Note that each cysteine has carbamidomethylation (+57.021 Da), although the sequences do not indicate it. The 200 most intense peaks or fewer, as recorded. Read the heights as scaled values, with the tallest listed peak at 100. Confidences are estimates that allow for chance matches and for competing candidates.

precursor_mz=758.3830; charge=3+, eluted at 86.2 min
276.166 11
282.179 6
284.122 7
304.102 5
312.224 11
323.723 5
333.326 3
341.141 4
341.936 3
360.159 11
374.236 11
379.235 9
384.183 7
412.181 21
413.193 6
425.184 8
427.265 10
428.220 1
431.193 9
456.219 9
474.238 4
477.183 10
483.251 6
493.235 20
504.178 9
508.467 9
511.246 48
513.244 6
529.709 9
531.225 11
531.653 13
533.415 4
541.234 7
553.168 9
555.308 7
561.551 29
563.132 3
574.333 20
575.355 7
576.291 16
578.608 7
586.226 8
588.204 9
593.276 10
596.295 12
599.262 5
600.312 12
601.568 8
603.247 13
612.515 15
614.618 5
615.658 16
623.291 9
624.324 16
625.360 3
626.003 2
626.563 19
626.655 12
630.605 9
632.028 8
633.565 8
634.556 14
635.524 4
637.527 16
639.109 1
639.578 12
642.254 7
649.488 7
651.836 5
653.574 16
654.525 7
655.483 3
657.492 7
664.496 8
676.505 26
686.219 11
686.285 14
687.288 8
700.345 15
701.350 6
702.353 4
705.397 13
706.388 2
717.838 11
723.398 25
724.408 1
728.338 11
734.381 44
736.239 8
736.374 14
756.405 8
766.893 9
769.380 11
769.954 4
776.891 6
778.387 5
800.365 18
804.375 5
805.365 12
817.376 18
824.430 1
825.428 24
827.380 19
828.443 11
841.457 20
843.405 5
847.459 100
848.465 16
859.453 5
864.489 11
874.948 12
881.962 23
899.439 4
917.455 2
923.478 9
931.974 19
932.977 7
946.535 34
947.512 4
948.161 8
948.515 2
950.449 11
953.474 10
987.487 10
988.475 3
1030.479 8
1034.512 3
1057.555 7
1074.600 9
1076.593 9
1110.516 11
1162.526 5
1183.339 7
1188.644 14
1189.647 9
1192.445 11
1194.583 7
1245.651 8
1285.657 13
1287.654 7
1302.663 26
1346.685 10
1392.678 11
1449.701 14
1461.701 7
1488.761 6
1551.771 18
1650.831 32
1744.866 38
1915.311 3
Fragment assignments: b3 284.12, internal VLV 312.22, b4 341.14, y4 374.24, a5 384.18, b5 412.18, internal VLCT 474.24, a6 483.25, b6-H2O 493.24, b6 511.25, b7 624.32, y13++ 651.84, b8-H2O 705.40, b8 723.40, b8 isotope 724.41, y7 734.38, y15-H2O++ 766.89, b9 824.43, y16++ 825.43, y8 847.46, y8 isotope 848.47, y17++ 881.96, y9 946.54, b10-H2O 953.47, y10-NH3 1057.56, y10 1074.60, y11 1188.64, y11 isotope 1189.65, y12 1245.65, y13-NH3 1285.66, y13 1302.66, y14 1449.70, y17-H2O 1744.87
Ranking:
1. [Gln->pyro-Glu]-QATGAVLVTM[Oxidation]GGNQVLCTVVGAK - 99%
Modified residues: cyclisation to pyroglutamate on the N-terminus and oxidation on M10 | Precursor mass error: -12.5 ppm | Share of listed intensity explained: 35% | Cleavages seen: 15 of 22 | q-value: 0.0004 | Residues whose order the peaks leave open: Q1-T3, C17-V19, V20-K23

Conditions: Proteins were subjected to digestion with trypsin. Instrument | timsTOF Pro.